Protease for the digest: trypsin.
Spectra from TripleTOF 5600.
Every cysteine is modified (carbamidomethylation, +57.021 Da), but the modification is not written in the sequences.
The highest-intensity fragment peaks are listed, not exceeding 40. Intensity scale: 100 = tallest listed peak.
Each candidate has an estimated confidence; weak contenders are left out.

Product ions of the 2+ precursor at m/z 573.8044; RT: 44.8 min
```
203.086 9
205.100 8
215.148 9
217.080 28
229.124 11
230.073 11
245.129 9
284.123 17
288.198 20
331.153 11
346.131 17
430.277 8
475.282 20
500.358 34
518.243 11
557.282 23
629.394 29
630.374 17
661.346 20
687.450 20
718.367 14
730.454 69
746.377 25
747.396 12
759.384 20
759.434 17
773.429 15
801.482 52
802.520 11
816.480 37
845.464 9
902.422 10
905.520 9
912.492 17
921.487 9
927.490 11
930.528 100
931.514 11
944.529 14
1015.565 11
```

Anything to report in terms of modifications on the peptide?
The answer is no.

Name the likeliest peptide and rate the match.
SEEATEVLLR
Probability: 99%
Other possibilities: n/a

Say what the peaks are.
288.20 [y_2], 500.36 [y_4], 629.39 [y_5], 730.45 [y_6], 801.48 [y_7], 930.53 [y_8], 217.08 [b_2], 346.13 [b_3]

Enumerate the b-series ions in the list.
b2 and b3.

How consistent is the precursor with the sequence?
The deviation from the calculated m/z of 573.8037 is +1.2 ppm.

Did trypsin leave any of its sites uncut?
Zero missed sites.